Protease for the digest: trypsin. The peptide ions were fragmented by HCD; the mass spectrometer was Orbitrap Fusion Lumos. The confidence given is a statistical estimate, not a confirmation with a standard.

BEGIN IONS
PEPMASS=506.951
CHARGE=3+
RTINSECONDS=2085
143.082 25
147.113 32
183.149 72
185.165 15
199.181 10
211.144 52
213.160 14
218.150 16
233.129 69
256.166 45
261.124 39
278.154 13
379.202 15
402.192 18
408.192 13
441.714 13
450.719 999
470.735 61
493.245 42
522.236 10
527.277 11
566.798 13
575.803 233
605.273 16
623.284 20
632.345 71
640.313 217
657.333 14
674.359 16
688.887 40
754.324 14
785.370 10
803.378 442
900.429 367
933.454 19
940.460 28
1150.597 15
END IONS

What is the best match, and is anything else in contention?
(+43.01)-VLIPIHEANRDAK
Chance of being right: 90%
Alternative assignments: none found

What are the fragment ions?
y(1)+ = 147.113 | y(2)+ = 218.150 | y(6)+ = 674.359 | y(8)+ = 940.460 | y(8)++ = 470.735 | y(9)++ = 527.277 | y(10)+ = 1150.597 | y(10)++ = 575.803 | y(11)++ = 632.345 | y(12)++ = 688.887 | b(1)+ = 143.082 | b(2)+ = 256.166 | y(6)-NH3+ = 657.333 | y(10)-H2O++ = 566.798

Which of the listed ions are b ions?
b1 and b2.

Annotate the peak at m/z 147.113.
m/z 147.113: y(1)+, the last residue (K), charge 1+.

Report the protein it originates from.
Dedicator of cytokinesis protein 7 (DOCK7, Q96N67, Homo sapiens), residues 1800 to 1812; the same sequence is also encoded elsewhere (other genes: 1).